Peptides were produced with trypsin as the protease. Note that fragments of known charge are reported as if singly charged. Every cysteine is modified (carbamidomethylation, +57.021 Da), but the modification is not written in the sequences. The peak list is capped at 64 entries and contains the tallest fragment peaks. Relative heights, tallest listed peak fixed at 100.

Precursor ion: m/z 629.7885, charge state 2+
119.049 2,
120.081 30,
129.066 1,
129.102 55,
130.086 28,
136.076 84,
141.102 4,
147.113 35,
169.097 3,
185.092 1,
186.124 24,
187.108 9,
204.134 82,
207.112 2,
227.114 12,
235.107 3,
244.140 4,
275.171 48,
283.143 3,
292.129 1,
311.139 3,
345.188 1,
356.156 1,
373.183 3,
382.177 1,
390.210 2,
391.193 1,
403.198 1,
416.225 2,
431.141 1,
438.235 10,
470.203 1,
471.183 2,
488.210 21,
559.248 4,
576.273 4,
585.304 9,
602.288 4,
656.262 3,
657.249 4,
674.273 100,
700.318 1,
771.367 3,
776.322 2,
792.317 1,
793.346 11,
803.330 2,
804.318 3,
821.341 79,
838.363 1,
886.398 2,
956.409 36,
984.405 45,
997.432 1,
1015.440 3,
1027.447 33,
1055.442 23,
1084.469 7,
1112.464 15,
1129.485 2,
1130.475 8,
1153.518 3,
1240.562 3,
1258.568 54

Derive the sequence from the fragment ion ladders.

Precursor neutral mass is 1257.562 Da (m/z 629.7885, charge state 2+).

y series | from C-terminus | start H2O + H+ (19.018):
y1 147.113: +128.095 = K
y2 204.134: +57.021 = G
y3 275.171: +71.037 = A
y4 438.235: +163.064 = Y
y5 585.304: +147.069 = F
y? 771.367: +186.063 = a gap that fits W, or A + D, or E + G (order open)
y? 886.398: +115.031 = D
y? 1015.440: +129.042 = E
Gap between the last y ion and the whole peptide (MH+): 243.13 = a gap that fits D + K, or R + S (order open)

Start at 1.007 (a proton) and follow the b series from the N-terminus:
b2 244.140: +243.133 = a gap that fits D + K, or R + S (order open)
b3 373.183: +129.043 = E
b4 488.210: +115.027 = D
b5 559.248: +71.038 = A
b6 674.273: +115.025 = D
b7 821.341: +147.068 = F
b8 984.405: +163.064 = Y
b9 1055.442: +71.037 = A
b10 1112.464: +57.022 = G
Delta (MH+ - H2O - last b): 128.10 = K

Partial sequence: [243.133 Da]EDADFYAGK.

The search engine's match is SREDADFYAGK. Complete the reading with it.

- SR: calculated 243.133, observed 243.133
Total: 1257.563 Da calculated, 1257.562 Da from the precursor.

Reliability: 0.99
What each peak is:
mz,ion
120.081,F immonium
129.066,int AG
129.102,y1-H2O
130.086,y1-NH3
136.076,Y immonium
147.113,y1
186.124,y2-H2O
187.108,y2-NH3
204.134,y2
207.112,int YA-CO
227.114,b2-NH3
235.107,int YA
244.140,b2
275.171,y3
283.143,int FY-CO
292.129,int YAG
311.139,int FY
345.188,a3
356.156,b3-NH3
373.183,b3
382.177,int FYA
431.141,int EDAD
438.235,y4
470.203,b4-H2O
471.183,b4-NH3
488.210,b4
559.248,b5
585.304,y5
656.262,b6-H2O
657.249,b6-NH3
674.273,b6
771.367,y7
793.346,a7
803.330,b7-H2O
804.318,b7-NH3
821.341,b7
886.398,y8
956.409,a8
984.405,b8
997.432,y9-H2O
1015.440,y9
1027.447,a9
1055.442,b9
1084.469,a10
1112.464,b10
1153.518,y10-H2O
1258.568,parent